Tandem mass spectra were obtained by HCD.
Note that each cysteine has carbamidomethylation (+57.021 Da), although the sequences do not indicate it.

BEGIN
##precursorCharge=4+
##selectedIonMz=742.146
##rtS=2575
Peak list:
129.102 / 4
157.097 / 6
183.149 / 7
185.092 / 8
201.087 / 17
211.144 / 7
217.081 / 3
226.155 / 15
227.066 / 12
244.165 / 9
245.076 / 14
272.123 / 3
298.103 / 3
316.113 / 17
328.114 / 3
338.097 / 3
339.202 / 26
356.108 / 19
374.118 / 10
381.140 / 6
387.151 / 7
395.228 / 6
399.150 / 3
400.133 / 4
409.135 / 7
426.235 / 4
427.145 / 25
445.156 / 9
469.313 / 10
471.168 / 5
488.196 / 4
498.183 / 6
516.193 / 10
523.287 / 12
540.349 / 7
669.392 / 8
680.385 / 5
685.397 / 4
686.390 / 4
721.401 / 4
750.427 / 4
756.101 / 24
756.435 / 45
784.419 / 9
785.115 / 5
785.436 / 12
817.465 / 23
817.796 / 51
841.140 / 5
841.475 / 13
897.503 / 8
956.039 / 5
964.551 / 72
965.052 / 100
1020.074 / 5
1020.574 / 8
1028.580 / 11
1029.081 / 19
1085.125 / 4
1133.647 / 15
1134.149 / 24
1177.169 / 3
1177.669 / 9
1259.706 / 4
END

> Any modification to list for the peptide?
No, none.

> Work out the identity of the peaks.
y2 +PK (244.165), y4 +PK (469.313), y5 +A (540.349), y6 +E (669.392), y7 +D (784.419), y8 +L (897.503), y18++ (964.551), y19++ +Q (1028.580), y20++ +L (1085.125), y21++ +P (1133.647), y21+++ (756.101), y22++ +S (1177.169), y22+++ (785.115), y23+++ +P (817.465), y24+++ +A (841.140), b2 +ED (245.076), b3 +E (374.118), b4 +A (445.156), b5 +A (516.193), y1-H2O (129.102), y2-H2O (226.155), y18-NH3++ (956.039), y19-NH3++ (1020.074), b2-H2O (227.066), b3-H2O (356.108), b4-H2O (427.145), b5-H2O (498.183), a2 (217.081), a5 (488.196), int PS-CO (157.097), int PL-CO (183.149), int PS (185.092), int EA (201.087), int PL (211.144), int EAA (272.123), int DEA-H2O (298.103), int DEA (316.113), int PLQ (339.202), int DEAA (387.151), int PSPL (395.228), int SPLQ (426.235), int PSPLQ (523.287), y21+++ isotope (756.435), y23+++ isotope (817.796), y24+++ isotope (841.475), y18++ isotope (965.052), y19-NH3++ isotope (1020.574), y19++ isotope (1029.081), y21++ isotope (1134.149), y22++ isotope (1177.669)

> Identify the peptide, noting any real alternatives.
EDEAAPSPLQPALRPNPTAILDEAPKPK (very strong)

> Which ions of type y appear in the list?
y2, y4, y5, y6, y7, y8, y18, y19, y20, y21, y22, y23 and y24.

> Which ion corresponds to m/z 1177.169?
It is y22++ at m/z 1177.169: the last 22 residues (SPLQPALRPNPTAILDEAPKPK), charge 2+.